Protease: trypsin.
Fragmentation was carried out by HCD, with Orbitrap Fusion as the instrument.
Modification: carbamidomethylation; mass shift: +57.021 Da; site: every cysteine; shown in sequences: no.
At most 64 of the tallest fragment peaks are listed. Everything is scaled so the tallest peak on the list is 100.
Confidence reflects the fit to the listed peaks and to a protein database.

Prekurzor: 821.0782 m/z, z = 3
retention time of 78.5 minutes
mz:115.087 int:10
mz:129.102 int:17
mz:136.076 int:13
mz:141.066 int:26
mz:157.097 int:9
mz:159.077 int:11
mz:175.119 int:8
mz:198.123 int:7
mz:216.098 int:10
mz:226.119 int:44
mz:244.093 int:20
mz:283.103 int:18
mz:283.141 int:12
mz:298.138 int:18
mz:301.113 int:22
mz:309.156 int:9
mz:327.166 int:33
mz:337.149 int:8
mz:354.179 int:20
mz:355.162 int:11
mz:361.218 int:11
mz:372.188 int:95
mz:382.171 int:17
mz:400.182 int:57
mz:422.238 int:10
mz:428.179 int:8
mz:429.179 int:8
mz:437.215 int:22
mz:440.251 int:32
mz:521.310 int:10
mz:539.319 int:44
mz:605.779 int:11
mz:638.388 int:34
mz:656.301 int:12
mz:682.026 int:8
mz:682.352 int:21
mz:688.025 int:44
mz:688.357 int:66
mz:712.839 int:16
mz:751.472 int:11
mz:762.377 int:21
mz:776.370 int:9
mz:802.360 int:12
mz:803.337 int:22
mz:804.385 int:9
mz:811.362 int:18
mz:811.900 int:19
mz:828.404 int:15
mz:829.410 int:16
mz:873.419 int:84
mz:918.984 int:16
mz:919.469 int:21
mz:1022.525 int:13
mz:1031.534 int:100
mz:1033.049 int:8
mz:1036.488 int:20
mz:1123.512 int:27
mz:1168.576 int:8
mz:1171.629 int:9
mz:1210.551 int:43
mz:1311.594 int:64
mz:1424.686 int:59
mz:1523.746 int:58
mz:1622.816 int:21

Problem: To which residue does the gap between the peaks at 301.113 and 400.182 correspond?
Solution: Measured gap 99.069 versus residue mass 99.068: a match to valine (V).

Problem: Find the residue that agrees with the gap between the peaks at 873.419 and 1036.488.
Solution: That is a gap of 163.069, so it matches tyrosine (Y) (residue mass 163.063).

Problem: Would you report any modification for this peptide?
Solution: Yes, list deamidation on N2.

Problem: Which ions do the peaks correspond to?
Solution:
- y18 2+, 1031.534
- a5, 372.188
- y7, 873.419
- y11, 1311.594
- y12, 1424.686
- y13, 1523.746
- b5, 400.182
- int PQ, 226.119
- int PQTLV, 539.319
- y10, 1210.551
- int PQTLVV, 638.388
- int PQT, 327.166
- int PQTL, 440.251
- y9, 1123.512
- y7 2+, 437.215
- b4, 301.113
- y13 2+, 762.377
- y14, 1622.816
- y8, 1036.488
- b3, 244.093
- y14 2+, 811.900
- b4-H2O, 283.103
- int GV-CO, 129.102
- b5-H2O, 382.171
- y16 2+, 918.984
- y12 2+, 712.839
- imm(Y), 136.076
- y18-H2O 2+, 1022.525
- y11 2+, 656.301
- y3, 361.218
- y10 2+, 605.779
- a3, 216.098
- int GV, 157.097
- int PQT-H2O, 309.156
- y6, 776.370
- y1, 175.119
- int PQ-CO, 198.123

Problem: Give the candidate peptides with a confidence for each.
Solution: GN[+0.9840]AGVPQTLVVITSSYPHYDVSR
Posterior probability: 0.90